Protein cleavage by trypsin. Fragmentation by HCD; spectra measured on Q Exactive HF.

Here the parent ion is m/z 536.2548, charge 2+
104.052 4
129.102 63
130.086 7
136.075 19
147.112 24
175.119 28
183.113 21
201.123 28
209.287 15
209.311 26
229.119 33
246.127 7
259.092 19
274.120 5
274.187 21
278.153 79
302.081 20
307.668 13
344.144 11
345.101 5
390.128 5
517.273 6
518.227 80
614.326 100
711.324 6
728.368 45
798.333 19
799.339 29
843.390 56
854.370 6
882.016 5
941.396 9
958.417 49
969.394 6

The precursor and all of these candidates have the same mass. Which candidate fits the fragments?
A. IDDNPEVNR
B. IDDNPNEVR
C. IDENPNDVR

B, namely IDDNPNEVR. Matching the b and y ions to the spectrum gives 9 for A, 11 for B and 6 for C.

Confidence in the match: firm, 99%
Peak assignments:
175.12 → y1
201.12 → a2
229.12 → b2
274.19 → y2
307.67 → y5++
344.14 → b3
345.10 → internal DDN
517.27 → y4
614.33 → y5
728.37 → y6
798.33 → b7
843.39 → y7
941.40 → y8-NH3
958.42 → y8